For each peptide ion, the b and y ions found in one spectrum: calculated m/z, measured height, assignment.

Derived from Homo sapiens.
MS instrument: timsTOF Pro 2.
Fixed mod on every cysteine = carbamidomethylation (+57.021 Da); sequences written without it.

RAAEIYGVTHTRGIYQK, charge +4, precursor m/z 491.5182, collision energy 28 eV
428.2252   999 "b4"
438.2347   285 "y3"
501.7776   400 "y8²⁺"
541.3093   974 "b5"
552.3015   595 "y9²⁺"
601.8356   619 "y10²⁺"
608.3402   320 "y5"
630.3464   524 "y11²⁺"
704.3726   235 "b6"
711.8781   455 "y12²⁺"
761.3940   245 "b7"
860.4625   350 "b8"
865.4890   455 "y7"
1002.5479   315 "y8"
1103.5956   390 "y9"

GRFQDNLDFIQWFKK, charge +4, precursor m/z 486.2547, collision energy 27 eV
214.1299   739 "b2"
361.1983   497 "b3"
425.2527   447 "y6²⁺"
489.2568   497 "b4"
498.7869   596 "y7²⁺"
556.3004   292 "y8²⁺"
604.2838   591 "b5"
608.3555   756 "y4"
612.8424   480 "y9²⁺"
718.3267   409 "b6"
736.4141   999 "y5"
849.4981   353 "y6"
996.5665   436 "y7"

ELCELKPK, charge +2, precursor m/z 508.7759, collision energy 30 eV
244.1656   943 "y2"
403.1646   919 "b3"
485.3446   555 "y4"
614.3872   999 "y5"
774.4178   530 "y6"
870.4390   672 "b7"
887.5019   345 "y7"

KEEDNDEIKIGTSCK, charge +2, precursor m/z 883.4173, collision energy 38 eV
387.1874   999 "b3"
495.2232   575 "y4"
552.2446   333 "y5"
665.3287   340 "y6"
793.4236   372 "y7"
1264.6201   816 "y11"
1372.6591   483 "b12"

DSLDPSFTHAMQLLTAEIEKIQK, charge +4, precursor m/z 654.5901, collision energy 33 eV
275.1714   721 "y2"
431.1772   386 "b4"
479.7820   494 "y8²⁺"
516.3504   453 "y4"
530.3058   999 "y9²⁺"
645.3930   433 "y5"
758.4771   381 "y6"
808.4580   474 "y14²⁺"
863.3781   489 "b8"
876.9875   268 "y15²⁺"
887.5197   371 "y7"
958.5568   417 "y8"
1059.6045   479 "y9"
1093.0879   67 "y19²⁺"
1172.6885   376 "y10"

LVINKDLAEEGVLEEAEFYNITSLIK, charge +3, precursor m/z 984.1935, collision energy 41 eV
260.1969   275 "y2"
326.2438   383 "b3"
460.3130   391 "y4"
561.3607   441 "y5"
563.3112   341 "b10²⁺"
568.3817   408 "b5"
591.8219   395 "b11²⁺"
641.3561   999 "b12²⁺"
649.8531   479 "y11²⁺"
674.4447   237 "y6"
683.4086   400 "b6"
697.8981   579 "b13²⁺"
762.4194   629 "b14²⁺"
778.8958   308 "y13²⁺"
788.4876   425 "y7"
796.4927   246 "b7"
826.9407   549 "b15²⁺"
835.4378   545 "y14²⁺"
862.4593   500 "b16²⁺"
867.5298   221 "b8"
913.4827   425 "y16²⁺"
926.9806   375 "b17²⁺"
951.5510   221 "y8"
978.0040   400 "y17²⁺"
996.5724   425 "b9"
1000.5148   500 "b18²⁺"
1098.6194   479 "y9"
1125.6150   337 "b10"
1182.6365   121 "b11"
1195.6100   204 "b21²⁺"
1227.6620   358 "y10"
1246.1338   358 "b22²⁺"
1256.1469   291 "y22²⁺"
1281.7048   162 "b12"
1298.6991   304 "y11"
1313.1683   233 "y23²⁺"
1402.7339   475 "b25²⁺"
1427.7417   129 "y12"
1652.8741   375 "b15"
1669.8683   150 "y14"

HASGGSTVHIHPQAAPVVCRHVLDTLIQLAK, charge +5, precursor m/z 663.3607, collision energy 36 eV
331.2340   367 "y3"
410.1783   333 "b5"
417.6963   985 "b9²⁺"
459.2926   245 "y4"
474.2383   673 "b10²⁺"
497.2103   605 "b6"
542.7678   632 "b11²⁺"
572.3766   720 "y5"
598.2580   938 "b7"
655.3234   204 "b13²⁺"
685.4607   496 "y6"
690.8420   999 "b14²⁺"
697.3264   88 "b8"
726.3605   775 "b15²⁺"
783.9429   408 "y13²⁺"
786.5084   510 "y7"
833.4771   836 "y14²⁺"
834.3853   659 "b9"
883.0113   918 "y15²⁺"
901.5353   992 "y8"
931.5377   503 "y16²⁺"
947.4694   544 "b10"
967.0562   646 "y17²⁺"
1002.5748   380 "y18²⁺"
1014.6194   184 "y9"
1066.6041   849 "y19²⁺"
1084.5283   374 "b11"
1115.1305   68 "y20²⁺"

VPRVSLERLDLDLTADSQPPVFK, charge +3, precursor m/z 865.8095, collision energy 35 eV
294.1812   999 "y2"
583.3380   617 "b10²⁺"
587.3552   389 "y5"
697.3936   610 "b12²⁺"
715.4138   161 "y6"
781.4567   557 "b7"
802.4457   577 "y7"
804.4594   811 "b14²⁺"
839.9780   751 "b15²⁺"
897.4915   697 "b16²⁺"
1005.0367   148 "b18²⁺"
1053.5631   751 "b19²⁺"
1089.5575   570 "y10"
1122.0995   215 "y20²⁺"
1151.6237   537 "b21²⁺"
1202.6416   389 "y11"
1225.1580   771 "b22²⁺"
1430.7526   355 "y13"

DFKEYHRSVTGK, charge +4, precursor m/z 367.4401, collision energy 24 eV
305.1819   506 "y3"
392.7249   740 "y7²⁺"
474.2565   999 "y8²⁺"
491.2824   455 "y5"
520.2402   538 "b4"
538.7778   411 "y9²⁺"
647.3835   600 "y6"
947.5057   310 "y8"
1076.5483   443 "y9"

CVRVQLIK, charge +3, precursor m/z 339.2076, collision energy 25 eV
260.1969   888 "y2"
373.2809   837 "y3"
378.7581   359 "y6²⁺"
416.2075   751 "b3"
428.2924   888 "y7²⁺"
515.2759   999 "b4"
643.3345   512 "b5"
756.4185   956 "b6"

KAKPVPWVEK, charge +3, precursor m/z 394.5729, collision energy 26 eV
276.1554   284 "y2"
328.2343   470 "b3"
329.6816   295 "y5²⁺"
375.2238   293 "y3"
425.2871   250 "b4"
524.3555   355 "b5"
561.3031   281 "y4"
658.3559   999 "y5"
757.4243   175 "y6"
854.4771   304 "y7"
906.5560   163 "b8"

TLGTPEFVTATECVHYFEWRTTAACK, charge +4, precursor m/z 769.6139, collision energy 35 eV
215.1390   300 "b2"
272.1605   999 "b3"
373.2082   300 "b4"
378.1806   266 "y3"
449.2177   361 "y4"
497.2504   390 "y8²⁺"
550.2654   323 "y5"
599.3035   114 "b6"
635.3058   547 "y10²⁺"
651.3130   295 "y6"
746.3719   257 "b7"
785.3670   300 "y12²⁺"
807.4141   442 "y7"
834.9012   423 "y13²⁺"
845.4404   185 "b8"
914.9165   319 "y14²⁺"
946.4880   233 "b9"
979.4378   576 "y15²⁺"
993.4935   300 "y8"
1017.5251   485 "b10"
1029.9617   428 "y16²⁺"
1065.4802   733 "y17²⁺"
1116.0040   866 "y18²⁺"
1122.5360   247 "y9"
1165.5382   457 "y19²⁺"
1239.0725   609 "y20²⁺"
1269.6045   281 "y10"
1303.5938   328 "y21²⁺"
1352.1201   276 "y22²⁺"
1432.6678   43 "y11"
1569.7267   281 "y12"

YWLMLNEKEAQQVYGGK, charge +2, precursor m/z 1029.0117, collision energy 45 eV
261.1557   910 "y3"
424.2191   925 "y4"
523.2875   999 "y5"
594.2745   444 "b4"
707.3585   688 "b5"
850.4418   688 "y8"
1107.5793   703 "y10"
1236.6219   303 "y11"
1463.7489   111 "y13"